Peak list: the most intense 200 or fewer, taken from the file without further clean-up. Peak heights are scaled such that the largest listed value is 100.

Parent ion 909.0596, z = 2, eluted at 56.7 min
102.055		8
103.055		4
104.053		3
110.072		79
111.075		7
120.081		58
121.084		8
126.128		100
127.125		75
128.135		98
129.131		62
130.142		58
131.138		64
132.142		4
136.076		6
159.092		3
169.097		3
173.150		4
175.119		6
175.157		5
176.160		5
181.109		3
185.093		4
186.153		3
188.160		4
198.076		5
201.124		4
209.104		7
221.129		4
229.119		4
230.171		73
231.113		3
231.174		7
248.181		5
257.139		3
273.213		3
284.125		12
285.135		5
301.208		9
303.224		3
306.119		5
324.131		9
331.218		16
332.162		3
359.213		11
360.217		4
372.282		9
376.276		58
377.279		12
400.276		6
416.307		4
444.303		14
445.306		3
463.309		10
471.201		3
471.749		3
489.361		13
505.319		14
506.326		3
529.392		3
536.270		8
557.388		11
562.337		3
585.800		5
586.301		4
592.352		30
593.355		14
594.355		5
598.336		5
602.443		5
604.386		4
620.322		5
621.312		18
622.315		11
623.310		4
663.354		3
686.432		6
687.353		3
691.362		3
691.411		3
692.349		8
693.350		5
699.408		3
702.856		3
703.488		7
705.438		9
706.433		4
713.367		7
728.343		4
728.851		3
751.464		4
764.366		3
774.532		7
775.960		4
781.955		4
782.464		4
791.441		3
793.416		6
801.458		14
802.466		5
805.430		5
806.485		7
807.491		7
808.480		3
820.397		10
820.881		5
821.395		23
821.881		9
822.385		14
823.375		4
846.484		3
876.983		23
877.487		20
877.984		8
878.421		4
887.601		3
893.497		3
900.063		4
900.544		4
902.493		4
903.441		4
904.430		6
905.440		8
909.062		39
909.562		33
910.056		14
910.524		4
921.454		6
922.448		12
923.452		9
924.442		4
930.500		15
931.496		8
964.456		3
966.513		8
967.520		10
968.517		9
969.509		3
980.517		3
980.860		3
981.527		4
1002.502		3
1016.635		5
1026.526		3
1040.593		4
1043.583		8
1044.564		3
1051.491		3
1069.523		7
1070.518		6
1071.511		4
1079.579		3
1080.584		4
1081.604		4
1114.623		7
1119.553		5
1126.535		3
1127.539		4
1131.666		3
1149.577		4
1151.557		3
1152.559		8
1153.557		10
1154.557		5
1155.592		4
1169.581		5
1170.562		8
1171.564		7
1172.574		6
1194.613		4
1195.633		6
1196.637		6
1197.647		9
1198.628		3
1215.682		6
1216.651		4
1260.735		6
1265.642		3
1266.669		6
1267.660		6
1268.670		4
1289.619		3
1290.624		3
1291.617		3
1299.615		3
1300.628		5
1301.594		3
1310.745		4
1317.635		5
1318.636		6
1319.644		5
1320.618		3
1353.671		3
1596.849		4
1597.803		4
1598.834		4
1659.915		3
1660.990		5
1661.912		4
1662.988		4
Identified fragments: 102.055 = immonium E; 126.128 = reporter ion; 127.125 = reporter ion; 128.135 = reporter ion; 129.131 = reporter ion; 130.142 = reporter ion; 131.138 = reporter ion; 132.142 = reporter ion isotope; 230.171 = cleaved tag; 231.174 = cleaved tag isotope; 303.224 = a1; 331.218 = b1; 376.276 = y1; 377.279 = y1 isotope; 416.307 = a2; 444.303 = b2; 445.306 = b2 isotope; 489.361 = y2; 529.392 = a3; 557.388 = b3; 602.443 = y3; 686.432 = b4; 703.488 = y4; 774.532 = y5; 801.458 = b5; 802.466 = b5 isotope; 900.544 = p-NH3++; 909.062 = p++; 909.562 = p++ isotope; 910.056 = p++ 2nd isotope; 930.500 = b6; 931.496 = b6 isotope; 1043.583 = b7; 1114.623 = b8; 1260.735 = y9; 1310.745 = b10-H2O
Top candidate: (tmt)-TLIEDEIATILK(tmt) (confidence 0.99)
Elemental formula: C77[13C]8H147N15[15N]2O25; Calculated mass: 1816.0963 Da; Error: +4.6 ppm; Share of listed intensity explained: 45%; Cleavages seen: 11 of 11; From protein: Serine/threonine-protein kinase 3 (STK3, Q13188); Precursor neutral mass: 1816.105 Da; Order not shown by the fragments: none

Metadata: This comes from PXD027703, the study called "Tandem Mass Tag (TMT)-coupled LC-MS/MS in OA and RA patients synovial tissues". The sample was prepared from Homo sapiens. Quantitative proteomics comparing synovial tissue from rheumatoid arthritis and osteoarthritis patients undergoing joint replacement. Patient samples were pooled into three groups per disease, TMT-labelled, combined into one multiplex and fractionated by high pH reversed phase; each run is one fraction of the mixed sample. Sample conditions: run type: fraction series; material: synovial tissue; mixed groups: rheumatoid arthritis pools and osteoarthritis pools; extract: high pH reversed-phase peptide fraction. Cleaved with trypsin. These are HCD spectra acquired on Q Exactive.